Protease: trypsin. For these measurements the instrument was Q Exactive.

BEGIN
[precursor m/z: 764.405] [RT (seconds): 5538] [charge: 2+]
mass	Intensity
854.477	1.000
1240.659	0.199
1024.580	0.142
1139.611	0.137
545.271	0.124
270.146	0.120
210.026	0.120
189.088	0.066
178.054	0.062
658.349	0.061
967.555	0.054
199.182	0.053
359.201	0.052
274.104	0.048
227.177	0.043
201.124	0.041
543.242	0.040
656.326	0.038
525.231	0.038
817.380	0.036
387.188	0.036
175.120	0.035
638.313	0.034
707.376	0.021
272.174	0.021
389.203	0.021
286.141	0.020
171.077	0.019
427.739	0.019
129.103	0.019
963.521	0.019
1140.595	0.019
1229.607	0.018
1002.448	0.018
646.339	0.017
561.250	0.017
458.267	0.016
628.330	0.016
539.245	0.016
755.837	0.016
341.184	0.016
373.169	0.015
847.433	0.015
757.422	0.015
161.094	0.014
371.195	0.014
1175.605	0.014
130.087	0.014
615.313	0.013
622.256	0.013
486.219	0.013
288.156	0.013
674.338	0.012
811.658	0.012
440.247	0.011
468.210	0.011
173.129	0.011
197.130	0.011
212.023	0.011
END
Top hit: STVTDGLPVIGESPR (confident)
Molecular formula: C65H110N18O24; Calculated mass: 1526.7940 Da; Matched intensity: 77%; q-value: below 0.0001; Order not fixed by the main ion series: S1-T2, G11-E12
Peak annotations: {"a2": 161.094, "b2-H2O": 171.077, "int TV-CO": 173.129, "y1": 175.120, "b2": 189.088, "int PV": 197.130, "int TV": 201.124, "b3-H2O": 270.146, "y2": 272.174, "int TDG": 274.104, "int DGL": 286.141, "b3": 288.156, "y3": 359.201, "b4-H2O": 371.195, "int TDGL": 387.188, "b4": 389.203, "y8++": 427.739, "b5-H2O": 486.219, "b6-H2O": 543.242, "y5": 545.271, "b6": 561.250, "a7": 646.339, "b7-H2O": 656.326, "y6": 658.349, "b7": 674.338, "y7": 757.422, "y8": 854.477, "y9": 967.555, "y10": 1024.580, "y11": 1139.611, "y12": 1240.659}